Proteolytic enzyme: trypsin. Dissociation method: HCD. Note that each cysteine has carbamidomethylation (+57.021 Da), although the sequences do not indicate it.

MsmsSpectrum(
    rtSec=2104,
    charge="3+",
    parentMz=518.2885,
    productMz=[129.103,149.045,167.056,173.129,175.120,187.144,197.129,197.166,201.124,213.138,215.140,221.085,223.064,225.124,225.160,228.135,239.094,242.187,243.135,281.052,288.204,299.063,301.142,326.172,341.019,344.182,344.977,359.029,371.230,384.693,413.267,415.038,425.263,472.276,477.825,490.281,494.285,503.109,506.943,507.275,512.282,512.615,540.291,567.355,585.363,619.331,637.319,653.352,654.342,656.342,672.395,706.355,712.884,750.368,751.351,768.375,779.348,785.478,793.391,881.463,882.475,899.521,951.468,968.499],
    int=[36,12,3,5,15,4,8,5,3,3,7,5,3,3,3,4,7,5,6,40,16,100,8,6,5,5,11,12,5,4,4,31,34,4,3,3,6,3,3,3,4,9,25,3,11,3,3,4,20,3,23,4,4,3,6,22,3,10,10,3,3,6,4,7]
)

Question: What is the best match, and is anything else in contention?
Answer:
- KLETLSLNNN[Deamidated]HLR	0.98

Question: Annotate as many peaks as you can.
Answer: {"y1": 175.120, "y2": 288.204, "y3": 425.263, "y3²⁺": 213.138, "y4": 540.291, "y5": 654.342, "y6": 768.375, "y6²⁺": 384.693, "y7": 881.463, "y8": 968.499, "y11²⁺": 656.342, "y12²⁺": 712.884, "b2": 242.187, "b3": 371.230, "b4": 472.276, "b5": 585.363, "b6": 672.395, "b7": 785.478, "b8": 899.521, "y6-NH3": 751.351, "y8-NH3": 951.468, "b2-NH3": 225.160, "b5-H2O": 567.355, "p-H2O³⁺": 512.282, "p-NH3³⁺": 512.615, "int LET-H2O": 326.172, "int LET": 344.182}

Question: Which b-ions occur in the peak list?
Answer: b2, b3, b4, b5, b6, b7 and b8.

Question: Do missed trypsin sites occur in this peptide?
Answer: The missed-cleavage count is 1, with no cut after K1.